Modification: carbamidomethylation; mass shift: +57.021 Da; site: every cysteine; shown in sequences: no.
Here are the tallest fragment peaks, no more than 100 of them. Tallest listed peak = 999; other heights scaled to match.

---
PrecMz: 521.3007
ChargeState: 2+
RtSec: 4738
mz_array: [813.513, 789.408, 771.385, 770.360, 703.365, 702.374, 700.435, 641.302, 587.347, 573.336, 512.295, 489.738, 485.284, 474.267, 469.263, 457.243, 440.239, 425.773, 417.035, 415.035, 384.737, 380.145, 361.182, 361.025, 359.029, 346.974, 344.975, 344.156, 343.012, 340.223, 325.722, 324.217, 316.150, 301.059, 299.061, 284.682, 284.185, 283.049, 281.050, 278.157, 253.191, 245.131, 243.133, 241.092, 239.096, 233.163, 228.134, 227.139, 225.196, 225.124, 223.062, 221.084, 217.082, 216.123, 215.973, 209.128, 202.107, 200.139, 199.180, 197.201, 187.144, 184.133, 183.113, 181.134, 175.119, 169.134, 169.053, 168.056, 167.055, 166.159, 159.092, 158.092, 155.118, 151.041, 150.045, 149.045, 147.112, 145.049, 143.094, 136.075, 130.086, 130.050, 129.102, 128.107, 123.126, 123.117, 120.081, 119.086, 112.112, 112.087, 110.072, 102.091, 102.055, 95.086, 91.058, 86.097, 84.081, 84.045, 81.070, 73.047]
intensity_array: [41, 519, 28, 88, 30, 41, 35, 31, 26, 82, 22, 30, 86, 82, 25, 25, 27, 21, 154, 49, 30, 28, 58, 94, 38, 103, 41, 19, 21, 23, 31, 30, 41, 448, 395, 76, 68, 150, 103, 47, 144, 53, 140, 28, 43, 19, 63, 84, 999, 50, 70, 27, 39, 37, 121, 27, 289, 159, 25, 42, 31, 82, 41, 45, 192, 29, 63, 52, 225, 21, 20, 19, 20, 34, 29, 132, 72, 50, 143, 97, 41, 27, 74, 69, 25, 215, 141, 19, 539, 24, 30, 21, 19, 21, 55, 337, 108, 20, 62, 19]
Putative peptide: [Delta:H(2)C(2)]-LISEVIGER
Conf.: more likely than not
Interpreted peaks: immonium E-18 at 84.045, immonium L/I at 86.097, immonium E at 102.055, immonium R-17 at 112.087, a1 at 112.112, y1-17 at 158.092, y1 at 175.119, a2 at 225.196, b2 at 253.191, SEV internal at 316.150, b3 at 340.223, y3-17 at 344.156, y3 at 361.182, y4-17 at 457.243, b4 at 469.263, y4 at 474.267, precursor-18^2 at 512.295, y5 at 573.336, y6 at 702.374, y7 at 789.408

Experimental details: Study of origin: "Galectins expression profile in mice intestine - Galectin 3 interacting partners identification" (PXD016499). The material is from Mus musculus. Recorded for this sample: strain: C57BL/6; material: jejunum enterocytes. Peptides were produced with trypsin as the protease. Fragmented using HCD.